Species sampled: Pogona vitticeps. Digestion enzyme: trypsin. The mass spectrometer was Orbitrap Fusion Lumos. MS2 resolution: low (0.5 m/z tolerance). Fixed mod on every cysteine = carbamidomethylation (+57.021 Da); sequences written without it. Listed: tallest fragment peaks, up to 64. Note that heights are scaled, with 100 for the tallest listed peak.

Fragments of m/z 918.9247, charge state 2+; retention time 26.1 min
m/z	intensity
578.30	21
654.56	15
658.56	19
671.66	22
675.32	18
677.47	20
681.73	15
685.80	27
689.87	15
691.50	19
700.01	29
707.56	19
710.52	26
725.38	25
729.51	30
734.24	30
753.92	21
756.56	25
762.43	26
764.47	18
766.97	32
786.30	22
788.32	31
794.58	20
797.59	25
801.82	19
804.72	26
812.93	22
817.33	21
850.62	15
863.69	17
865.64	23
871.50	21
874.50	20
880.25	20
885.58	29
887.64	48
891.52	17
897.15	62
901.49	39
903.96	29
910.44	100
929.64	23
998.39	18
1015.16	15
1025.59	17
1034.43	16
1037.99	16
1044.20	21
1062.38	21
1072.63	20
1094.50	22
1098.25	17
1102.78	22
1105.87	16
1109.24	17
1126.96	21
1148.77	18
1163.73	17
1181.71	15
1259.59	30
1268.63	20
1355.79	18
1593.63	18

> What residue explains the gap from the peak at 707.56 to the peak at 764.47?
The interval measures 56.91 and matches glycine (G), residue mass 57.02.

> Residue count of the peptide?
18 residues in total.

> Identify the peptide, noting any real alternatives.
SRTHSSSSVGSGESSQTR 0.99

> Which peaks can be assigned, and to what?
788.32,y16-H2O^2
1259.59,b13
797.59,y16^2
725.38,b7-H2O
929.64,b9
1094.50,y11
578.30,y5
1268.63,y13
707.56,y6
1593.63,y16
764.47,y7
1355.79,y14
1181.71,y12

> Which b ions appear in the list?
b9 and b13.

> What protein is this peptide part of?
Protein NDRG3 isoform X1 (NDRG3, A0A6J0ST60), residues 340 to 357.

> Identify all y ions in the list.
y5, y6, y7, y11, y12, y13, y14 and y16.

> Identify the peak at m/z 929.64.
The peak at m/z 929.64 is assigned to b9, which represents the first 9 residues (SRTHSSSSV), charge 1+.